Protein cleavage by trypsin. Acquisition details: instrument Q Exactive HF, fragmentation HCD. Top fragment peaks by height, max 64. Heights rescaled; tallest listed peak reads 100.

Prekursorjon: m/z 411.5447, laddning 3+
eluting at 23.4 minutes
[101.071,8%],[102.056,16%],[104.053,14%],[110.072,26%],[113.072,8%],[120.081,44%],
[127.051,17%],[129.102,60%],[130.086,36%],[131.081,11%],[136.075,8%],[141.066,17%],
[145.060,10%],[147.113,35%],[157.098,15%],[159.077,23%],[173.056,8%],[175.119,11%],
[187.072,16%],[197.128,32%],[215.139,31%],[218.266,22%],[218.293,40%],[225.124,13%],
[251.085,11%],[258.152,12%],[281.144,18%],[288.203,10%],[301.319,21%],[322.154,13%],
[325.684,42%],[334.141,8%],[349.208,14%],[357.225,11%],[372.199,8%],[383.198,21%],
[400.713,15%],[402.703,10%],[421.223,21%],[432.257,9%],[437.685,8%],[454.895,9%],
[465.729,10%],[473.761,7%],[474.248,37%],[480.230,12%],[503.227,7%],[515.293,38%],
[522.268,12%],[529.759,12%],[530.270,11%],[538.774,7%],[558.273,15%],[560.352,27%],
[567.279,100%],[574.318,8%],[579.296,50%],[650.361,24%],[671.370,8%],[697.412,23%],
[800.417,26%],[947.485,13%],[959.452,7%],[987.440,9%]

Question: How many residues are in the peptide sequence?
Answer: Peptide length = 11 residues.

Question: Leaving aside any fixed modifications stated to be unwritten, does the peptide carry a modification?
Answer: No, none to report.

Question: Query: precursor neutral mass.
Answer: (m/z − 1.00728) × 3 = 1231.612 Da.

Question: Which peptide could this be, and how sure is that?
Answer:
1. VGEFCHSRGIK | 99%

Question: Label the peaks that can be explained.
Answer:
ion	m/z
imm(E)	102.056
imm(H)	110.072
imm(F)	120.081
a2	129.102
y1-17	130.086
y1	147.113
b2	157.098
internal GE-28	159.077
internal GE	187.072
internal FC	251.085
internal GEF	334.141
y6^2	349.208
y7^2	400.713
y8-17^2	465.729
y8^2	474.248
y9-18^2	529.759
y9^2	538.774
y10-18^2	558.273
y5	560.352
y10^2	567.279
y6	697.412
y7	800.417
y8	947.485